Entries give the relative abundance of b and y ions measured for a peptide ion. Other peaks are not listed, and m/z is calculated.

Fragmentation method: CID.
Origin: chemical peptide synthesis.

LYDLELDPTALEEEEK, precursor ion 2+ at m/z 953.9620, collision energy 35
<peaks>
mz:392.1816; rel_int:12; id:b3
mz:505.2657; rel_int:4; id:b4
mz:534.2406; rel_int:8; id:y4
mz:634.3083; rel_int:21; id:b5
mz:663.2832; rel_int:17; id:y5
mz:747.3923; rel_int:29; id:b6
mz:776.3672; rel_int:38; id:y6
mz:815.8884; rel_int:8; id:y14++
mz:847.4044; rel_int:12; id:y7
mz:862.4193; rel_int:54; id:b7
mz:897.4200; rel_int:12; id:y15++
mz:1045.5048; rel_int:100; id:y9
mz:1131.5569; rel_int:8; id:b10
mz:1160.5317; rel_int:75; id:y10
mz:1244.6409; rel_int:12; id:b11
mz:1273.6158; rel_int:54; id:y11
mz:1373.6835; rel_int:8; id:b12
mz:1402.6584; rel_int:21; id:y12
mz:1630.7694; rel_int:4; id:y14
</peaks>

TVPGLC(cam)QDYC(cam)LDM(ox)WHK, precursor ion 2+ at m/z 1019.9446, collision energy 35
<peaks>
mz:617.2864; rel_int:3; id:y4
mz:786.3074; rel_int:1; id:y11++
mz:871.3978; rel_int:1; id:b8
mz:919.8866; rel_int:100; id:y14++
mz:1005.4281; rel_int:1; id:y7
mz:1168.4915; rel_int:4; id:y8
mz:1283.5183; rel_int:1; id:y9
mz:1571.6075; rel_int:2; id:y11
</peaks>

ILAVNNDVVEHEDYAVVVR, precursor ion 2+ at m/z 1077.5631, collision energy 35
<peaks>
mz:373.2558; rel_int:8; id:y3
mz:397.2809; rel_int:6; id:b4
mz:472.3242; rel_int:10; id:y4
mz:511.3239; rel_int:4; id:b5
mz:543.3613; rel_int:11; id:y5
mz:544.2802; rel_int:1; id:y9++
mz:602.8196; rel_int:2; id:b11++
mz:608.8015; rel_int:1; id:y10++
mz:658.3357; rel_int:1; id:y11++
mz:667.3409; rel_int:2; id:b12++
mz:706.4246; rel_int:77; id:y6
mz:707.8699; rel_int:4; id:y12++
mz:740.3937; rel_int:16; id:b7
mz:765.3834; rel_int:4; id:y13++
mz:806.3861; rel_int:3; id:b14++
mz:821.4516; rel_int:28; id:y7
mz:822.4048; rel_int:26; id:y14++
mz:839.4622; rel_int:8; id:b8
mz:879.4263; rel_int:36; id:y15++
mz:891.4388; rel_int:2; id:b16++
mz:928.9605; rel_int:40; id:y16++
mz:938.5306; rel_int:9; id:b9
mz:940.9731; rel_int:3; id:b17++
mz:950.4942; rel_int:39; id:y8
mz:964.4791; rel_int:59; id:y17++
mz:1021.0211; rel_int:22; id:y18++
mz:1087.5531; rel_int:63; id:y9
mz:1204.6321; rel_int:17; id:b11
mz:1216.5957; rel_int:98; id:y10
mz:1315.6641; rel_int:100; id:y11
mz:1333.6747; rel_int:14; id:b12
mz:1414.7325; rel_int:47; id:y12
mz:1448.7015; rel_int:37; id:b13
mz:1529.7594; rel_int:22; id:y13
mz:1611.7649; rel_int:10; id:b14
mz:1643.8024; rel_int:16; id:y14
mz:1682.8020; rel_int:9; id:b15
mz:1757.8453; rel_int:26; id:y15
mz:1781.8705; rel_int:19; id:b16
mz:1856.9137; rel_int:3; id:y16
mz:1880.9388; rel_int:6; id:b17
mz:1927.9508; rel_int:6; id:y17
mz:1980.0073; rel_int:12; id:b18
</peaks>

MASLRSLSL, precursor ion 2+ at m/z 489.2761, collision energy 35
<peaks>
mz:203.0849; rel_int:7; id:b2
mz:219.1339; rel_int:36; id:y2
mz:290.1169; rel_int:4; id:b3
mz:332.2180; rel_int:2; id:y3
mz:380.2127; rel_int:4; id:b7++
mz:388.2372; rel_int:5; id:y7++
mz:403.2010; rel_int:5; id:b4
mz:419.2500; rel_int:2; id:y4
mz:423.7558; rel_int:100; id:y8++
mz:559.3021; rel_int:5; id:b5
mz:575.3511; rel_int:18; id:y5
mz:646.3341; rel_int:2; id:b6
mz:688.4352; rel_int:3; id:y6
mz:759.4182; rel_int:35; id:b7
mz:775.4672; rel_int:25; id:y7
mz:846.5043; rel_int:24; id:y8
</peaks>

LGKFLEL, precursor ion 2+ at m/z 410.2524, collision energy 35
<peaks>
mz:132.1019; rel_int:25; id:y1
mz:171.1128; rel_int:5; id:b2
mz:261.1445; rel_int:8; id:y2
mz:299.2078; rel_int:5; id:b3
mz:325.1996; rel_int:3; id:y5++
mz:344.7050; rel_int:30; id:b6++
mz:374.2286; rel_int:3; id:y3
mz:446.2762; rel_int:4; id:b4
mz:521.2970; rel_int:3; id:y4
mz:559.3602; rel_int:25; id:b5
mz:649.3920; rel_int:18; id:y5
mz:688.4028; rel_int:100; id:b6
mz:706.4134; rel_int:38; id:y6
</peaks>

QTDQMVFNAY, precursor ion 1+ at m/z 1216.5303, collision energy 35
<peaks>
mz:514.2296; rel_int:3; id:y4
mz:604.2396; rel_int:10; id:b5
mz:613.2980; rel_int:3; id:y5
mz:703.3079; rel_int:41; id:b6
mz:744.3385; rel_int:7; id:y6
mz:850.3763; rel_int:31; id:b7
mz:872.3971; rel_int:10; id:y7
mz:964.4193; rel_int:34; id:b8
mz:987.4241; rel_int:3; id:y8
mz:1035.4564; rel_int:100; id:b9
</peaks>

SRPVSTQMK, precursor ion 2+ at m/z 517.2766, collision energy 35
<peaks>
mz:147.1128; rel_int:4; id:y1
mz:244.1404; rel_int:27; id:b2
mz:278.1533; rel_int:25; id:y2
mz:314.6743; rel_int:6; id:b6++
mz:341.1932; rel_int:4; id:b3
mz:347.1836; rel_int:4; id:y6++
mz:378.7036; rel_int:10; id:b7++
mz:395.7100; rel_int:29; id:y7++
mz:406.2119; rel_int:4; id:y3
mz:440.2616; rel_int:22; id:b4
mz:444.2238; rel_int:16; id:b8++
mz:473.7606; rel_int:14; id:y8++
mz:527.2936; rel_int:8; id:b5
mz:594.2916; rel_int:12; id:y5
mz:628.3413; rel_int:18; id:b6
mz:693.3600; rel_int:6; id:y6
mz:756.3999; rel_int:88; id:b7
mz:790.4128; rel_int:100; id:y7
mz:887.4404; rel_int:90; id:b8
</peaks>

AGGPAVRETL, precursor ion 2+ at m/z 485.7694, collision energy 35
<peaks>
mz:186.0873; rel_int:4; id:b3
mz:233.1496; rel_int:8; id:y2
mz:283.1401; rel_int:4; id:b4
mz:309.1845; rel_int:3; id:y5++
mz:344.7030; rel_int:9; id:y6++
mz:354.1772; rel_int:20; id:b5
mz:362.1922; rel_int:3; id:y3
mz:369.6983; rel_int:1; id:b8++
mz:393.2294; rel_int:81; id:y7++
mz:420.2221; rel_int:74; id:b9++
mz:421.7402; rel_int:100; id:y8++
mz:450.2509; rel_int:18; id:y9++
mz:453.2456; rel_int:46; id:b6
mz:518.2933; rel_int:53; id:y4
mz:609.3467; rel_int:8; id:b7
mz:617.3617; rel_int:23; id:y5
mz:688.3988; rel_int:8; id:y6
mz:738.3893; rel_int:12; id:b8
mz:785.4516; rel_int:8; id:y7
mz:839.4370; rel_int:19; id:b9
mz:842.4730; rel_int:4; id:y8
</peaks>

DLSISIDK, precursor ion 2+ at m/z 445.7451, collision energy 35
<peaks>
mz:229.1183; rel_int:35; id:b2
mz:262.1397; rel_int:2; id:y2
mz:316.1503; rel_int:8; id:b3
mz:375.2238; rel_int:2; id:y3
mz:429.2344; rel_int:4; id:b4
mz:462.2558; rel_int:16; id:y4
mz:516.2664; rel_int:1; id:b5
mz:575.3399; rel_int:15; id:y5
mz:662.3719; rel_int:100; id:y6
mz:744.3774; rel_int:2; id:b7
</peaks>

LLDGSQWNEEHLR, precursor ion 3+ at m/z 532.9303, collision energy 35
<peaks>
mz:227.1754; rel_int:5; id:b2
mz:342.2024; rel_int:1; id:b3
mz:599.7836; rel_int:1; id:y9++
mz:628.2944; rel_int:9; id:y10++
mz:685.8078; rel_int:100; id:y11++
mz:742.3499; rel_int:10; id:y12++
</peaks>

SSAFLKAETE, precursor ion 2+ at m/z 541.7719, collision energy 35
<peaks>
mz:175.0713; rel_int:6; id:b2
mz:246.1084; rel_int:13; id:b3
mz:249.1081; rel_int:41; id:y2
mz:353.2001; rel_int:2; id:b7++
mz:378.1507; rel_int:4; id:y3
mz:393.1768; rel_int:34; id:b4
mz:417.7214; rel_int:2; id:b8++
mz:419.2213; rel_int:8; id:y7++
mz:449.1878; rel_int:19; id:y4
mz:454.7398; rel_int:23; id:y8++
mz:468.2453; rel_int:17; id:b9++
mz:498.2558; rel_int:11; id:y9++
mz:506.2609; rel_int:68; id:b5
mz:577.2828; rel_int:85; id:y5
mz:634.3559; rel_int:15; id:b6
mz:690.3668; rel_int:100; id:y6
mz:705.3930; rel_int:16; id:b7
mz:834.4356; rel_int:80; id:b8
mz:837.4352; rel_int:65; id:y7
mz:908.4724; rel_int:44; id:y8
mz:935.4833; rel_int:57; id:b9
</peaks>

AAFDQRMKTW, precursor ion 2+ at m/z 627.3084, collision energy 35
<peaks>
mz:205.0972; rel_int:5; id:y1
mz:290.1499; rel_int:2; id:b3
mz:306.1448; rel_int:24; id:y2
mz:361.1943; rel_int:1; id:y5++
mz:405.1768; rel_int:8; id:b4
mz:425.2236; rel_int:18; id:y6++
mz:434.2398; rel_int:5; id:y3
mz:474.7396; rel_int:7; id:b8++
mz:482.7371; rel_int:5; id:y7++
mz:525.2635; rel_int:100; id:b9++
mz:533.2354; rel_int:1; id:b5
mz:556.2713; rel_int:31; id:y8++
mz:565.2803; rel_int:5; id:y4
mz:591.7899; rel_int:13; id:y9++
mz:689.3365; rel_int:7; id:b6
mz:721.3814; rel_int:6; id:y5
mz:820.3770; rel_int:12; id:b7
mz:849.4399; rel_int:19; id:y6
mz:948.4720; rel_int:60; id:b8
mz:964.4669; rel_int:9; id:y7
mz:1049.5197; rel_int:4; id:b9
mz:1111.5353; rel_int:4; id:y8
</peaks>

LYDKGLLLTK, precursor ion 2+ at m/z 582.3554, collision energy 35
<peaks>
mz:248.1605; rel_int:17; id:y2
mz:277.1547; rel_int:21; id:b2
mz:322.7207; rel_int:1; id:y6++
mz:361.2445; rel_int:16; id:y3
mz:386.7682; rel_int:8; id:y7++
mz:392.1816; rel_int:25; id:b3
mz:444.2816; rel_int:52; id:y8++
mz:458.7787; rel_int:2; id:b8++
mz:474.3286; rel_int:17; id:y4
mz:509.3026; rel_int:4; id:b9++
mz:520.2766; rel_int:9; id:b4
mz:525.8134; rel_int:76; id:y9++
mz:577.2980; rel_int:3; id:b5
mz:587.4127; rel_int:3; id:y5
mz:644.4341; rel_int:96; id:y6
mz:690.3821; rel_int:17; id:b6
mz:772.5291; rel_int:35; id:y7
mz:803.4662; rel_int:21; id:b7
mz:887.5560; rel_int:100; id:y8
mz:916.5502; rel_int:29; id:b8
mz:1017.5979; rel_int:23; id:b9
mz:1050.6194; rel_int:6; id:y9
</peaks>